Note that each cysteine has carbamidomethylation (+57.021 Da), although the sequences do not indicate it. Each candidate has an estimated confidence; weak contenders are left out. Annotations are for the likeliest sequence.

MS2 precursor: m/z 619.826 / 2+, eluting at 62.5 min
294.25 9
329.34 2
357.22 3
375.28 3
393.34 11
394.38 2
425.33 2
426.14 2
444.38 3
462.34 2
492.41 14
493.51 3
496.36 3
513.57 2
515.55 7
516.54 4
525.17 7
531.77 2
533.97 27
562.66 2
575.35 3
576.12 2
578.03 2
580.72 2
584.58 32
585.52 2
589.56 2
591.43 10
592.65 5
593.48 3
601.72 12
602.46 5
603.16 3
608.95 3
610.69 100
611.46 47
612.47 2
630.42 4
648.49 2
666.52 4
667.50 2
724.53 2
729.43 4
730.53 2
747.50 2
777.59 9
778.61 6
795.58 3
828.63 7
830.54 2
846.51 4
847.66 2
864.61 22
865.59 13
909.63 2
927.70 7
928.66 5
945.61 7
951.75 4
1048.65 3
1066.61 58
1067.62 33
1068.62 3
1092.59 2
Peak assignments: y2 = 294.25; y3 = 393.34; y4 = 492.41; y5 = 591.43; y6 = 777.59; y7 = 864.61; y8 = 951.75; y9 = 1066.61; y9++ = 533.97; y10++ = 584.58; b5 = 462.34; b6 = 648.49; b7 = 747.50; b8 = 846.51; b9 = 945.61; b10 = 1092.59; y9-H2O = 1048.65; b4-H2O = 357.22; b5-H2O = 444.38; b6-H2O = 630.42; b7-H2O = 729.43; prec-H2O++ = 610.69; y3 M+1 = 394.38; y4 M+1 = 493.51; y6 M+1 = 778.61; b8 M+1 = 847.66; y7 M+1 = 865.59; y9 M+1 = 1067.62
Interpretation: ATN(+0.98)SSWVVVFK
ID confidence: 99%
Close rivals: n/a
Share of listed intensity explained: 71% | Bonds covered: 10 of 10 | Precursor neutral mass: 1237.637 Da

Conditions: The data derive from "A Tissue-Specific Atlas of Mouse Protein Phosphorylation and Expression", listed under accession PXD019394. This one is from Mus musculus. Sample details: run type: fraction series; material: brain; extract: whole proteome, in-gel tryptic digest; fraction: 4. Digestion was done with trypsin. Instrument: LTQ Orbitrap, CID. The fragment scans are low resolution (about ±0.5 m/z).